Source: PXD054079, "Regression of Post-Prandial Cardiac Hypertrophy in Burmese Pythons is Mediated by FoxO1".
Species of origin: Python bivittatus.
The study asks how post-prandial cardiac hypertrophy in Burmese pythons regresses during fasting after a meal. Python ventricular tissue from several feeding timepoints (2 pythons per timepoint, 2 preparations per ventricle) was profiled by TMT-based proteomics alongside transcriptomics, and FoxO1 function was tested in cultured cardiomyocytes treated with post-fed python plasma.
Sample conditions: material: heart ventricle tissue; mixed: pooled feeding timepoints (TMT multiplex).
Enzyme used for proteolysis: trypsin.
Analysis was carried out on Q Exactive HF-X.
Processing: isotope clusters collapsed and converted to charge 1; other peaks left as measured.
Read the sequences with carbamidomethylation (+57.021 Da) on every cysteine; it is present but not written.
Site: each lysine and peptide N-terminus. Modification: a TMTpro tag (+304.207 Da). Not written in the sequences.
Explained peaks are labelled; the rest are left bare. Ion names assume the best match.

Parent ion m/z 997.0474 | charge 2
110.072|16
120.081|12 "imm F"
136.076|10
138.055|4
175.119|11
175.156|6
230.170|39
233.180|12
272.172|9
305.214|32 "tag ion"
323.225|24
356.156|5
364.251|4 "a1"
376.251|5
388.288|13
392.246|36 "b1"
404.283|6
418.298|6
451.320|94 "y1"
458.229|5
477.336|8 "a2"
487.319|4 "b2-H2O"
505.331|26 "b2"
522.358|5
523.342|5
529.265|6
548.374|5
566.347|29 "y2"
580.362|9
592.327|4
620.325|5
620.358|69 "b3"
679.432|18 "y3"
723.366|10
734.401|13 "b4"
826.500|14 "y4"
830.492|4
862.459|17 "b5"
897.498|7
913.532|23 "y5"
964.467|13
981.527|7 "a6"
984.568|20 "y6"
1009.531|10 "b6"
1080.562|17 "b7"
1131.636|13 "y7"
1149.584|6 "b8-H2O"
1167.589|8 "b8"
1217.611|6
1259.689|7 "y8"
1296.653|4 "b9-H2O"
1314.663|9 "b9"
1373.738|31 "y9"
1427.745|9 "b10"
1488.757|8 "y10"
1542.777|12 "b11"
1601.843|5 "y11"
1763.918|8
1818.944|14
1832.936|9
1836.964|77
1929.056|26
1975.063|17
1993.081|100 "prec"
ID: SLN[Deamidated]NQFASFIDK
Estimated probability: 99%
Chemical formula: C78[13C]14H143N17[15N]4O27 | Theoretical neutral mass: 1992.0813 Da | Precursor error: -0.5 ppm | Intensity explained: 62% | Cleavages seen: 11 of 11 | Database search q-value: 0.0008 | Measured neutral mass: 1992.080 Da